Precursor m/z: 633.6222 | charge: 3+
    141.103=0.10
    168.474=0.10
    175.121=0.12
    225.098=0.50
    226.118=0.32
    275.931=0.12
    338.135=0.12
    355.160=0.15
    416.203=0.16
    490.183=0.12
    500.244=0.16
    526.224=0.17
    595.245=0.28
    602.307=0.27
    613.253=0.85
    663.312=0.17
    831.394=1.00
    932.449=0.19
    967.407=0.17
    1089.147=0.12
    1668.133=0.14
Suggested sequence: SHATESPQETPAYHSEK (prob. 0.90)
Chemical formula: C80H119N23O31
Calculated monoisotopic mass: 1897.8442 Da
Precursor error: +0.3 ppm
Annotated peaks: b2 = 225.098, internal PQ = 226.118, internal PQE = 355.160, y7++ = 416.203, y4 = 500.244, b5 = 526.224, b6-H2O = 595.245, b6 = 613.253, y5 = 663.312, y7 = 831.394, y8 = 932.449, b9 = 967.407

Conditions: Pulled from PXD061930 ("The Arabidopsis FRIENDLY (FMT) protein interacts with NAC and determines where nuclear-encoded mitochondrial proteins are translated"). The sample was sourced from Arabidopsis thaliana. Experimental condition: material: seedlings; time: 8 days growth, 6 h biotin labelling; medium: liquid medium; extract: streptavidin-purified biotinylated proteins, on-bead trypsin digest. The digesting enzyme was trypsin. Acquisition instrument: Q Exactive Plus.